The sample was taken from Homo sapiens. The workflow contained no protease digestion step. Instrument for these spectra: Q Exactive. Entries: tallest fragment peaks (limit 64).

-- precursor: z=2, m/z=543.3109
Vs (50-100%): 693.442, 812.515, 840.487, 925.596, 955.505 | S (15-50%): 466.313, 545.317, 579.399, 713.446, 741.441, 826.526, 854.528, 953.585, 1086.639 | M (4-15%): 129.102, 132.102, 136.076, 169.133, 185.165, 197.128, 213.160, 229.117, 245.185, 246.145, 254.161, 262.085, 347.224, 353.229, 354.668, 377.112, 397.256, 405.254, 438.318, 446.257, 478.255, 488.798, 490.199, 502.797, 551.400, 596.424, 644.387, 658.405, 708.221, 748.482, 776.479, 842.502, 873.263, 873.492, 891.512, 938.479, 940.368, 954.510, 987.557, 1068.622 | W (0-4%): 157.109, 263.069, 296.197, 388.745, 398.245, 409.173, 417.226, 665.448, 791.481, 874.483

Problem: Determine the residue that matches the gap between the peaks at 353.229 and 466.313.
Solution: The residue matching the gap of 113.084 is leucine or isoleucine (L/I), residue mass 113.084.

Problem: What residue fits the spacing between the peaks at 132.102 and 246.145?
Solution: The gap amounts to 114.043; the matching residue is asparagine (N) at residue mass 114.043.

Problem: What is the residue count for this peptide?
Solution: 9 residues long.

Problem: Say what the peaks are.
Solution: 132.102 -> y1, 246.145 -> y2, 254.161 -> b2, 353.229 -> b3, 466.313 -> b4, 579.399 -> b5, 693.442 -> b6, 347.224 -> b6^2, 954.510 -> b8, 229.117 -> y2-NH3, 490.199 -> y4-NH3, 776.479 -> b7-CH4SO, 438.318 -> a4, 551.400 -> a5, 665.448 -> a6

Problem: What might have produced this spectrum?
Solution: RPVIINM[Oxidation]NL, 99%